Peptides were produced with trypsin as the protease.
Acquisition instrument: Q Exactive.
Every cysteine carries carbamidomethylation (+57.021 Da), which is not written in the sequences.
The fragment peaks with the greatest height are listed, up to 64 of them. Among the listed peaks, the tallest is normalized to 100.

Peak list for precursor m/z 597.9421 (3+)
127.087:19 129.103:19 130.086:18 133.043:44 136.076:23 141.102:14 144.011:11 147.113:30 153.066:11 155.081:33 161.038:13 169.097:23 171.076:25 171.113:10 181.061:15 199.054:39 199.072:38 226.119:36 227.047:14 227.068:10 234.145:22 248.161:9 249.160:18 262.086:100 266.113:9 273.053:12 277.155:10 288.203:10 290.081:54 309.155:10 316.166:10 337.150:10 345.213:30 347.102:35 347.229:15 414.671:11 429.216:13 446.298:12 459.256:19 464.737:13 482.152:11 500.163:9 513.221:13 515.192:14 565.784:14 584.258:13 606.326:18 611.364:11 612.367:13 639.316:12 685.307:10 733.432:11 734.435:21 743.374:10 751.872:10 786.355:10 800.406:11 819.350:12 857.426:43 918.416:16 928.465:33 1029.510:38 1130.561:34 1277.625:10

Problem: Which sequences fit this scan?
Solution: CEGPAFTTAGGHFNPTK, secure, 99%

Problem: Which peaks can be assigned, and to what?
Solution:
m/z 262.086: a2
m/z 290.081: b2
m/z 133.043: a1
m/z 857.426: y8
m/z 1029.510: y10
m/z 226.119: int GPA
m/z 347.102: b3
m/z 1130.561: y11
m/z 155.081: int GP
m/z 928.465: y9
m/z 147.113: y1
m/z 345.213: y3
m/z 169.097: int PA
m/z 459.256: y4
m/z 127.087: int GP-CO
m/z 129.103: y1-H2O
m/z 130.086: y1-NH3
m/z 606.326: y5
m/z 141.102: int PA-CO
m/z 565.784: y11++
m/z 515.192: b5
m/z 464.737: y9++
m/z 429.216: y8++
m/z 639.316: y12++
m/z 800.406: y7
m/z 316.166: int PAF
m/z 1277.625: y12
m/z 751.872: y15++
m/z 248.161: y2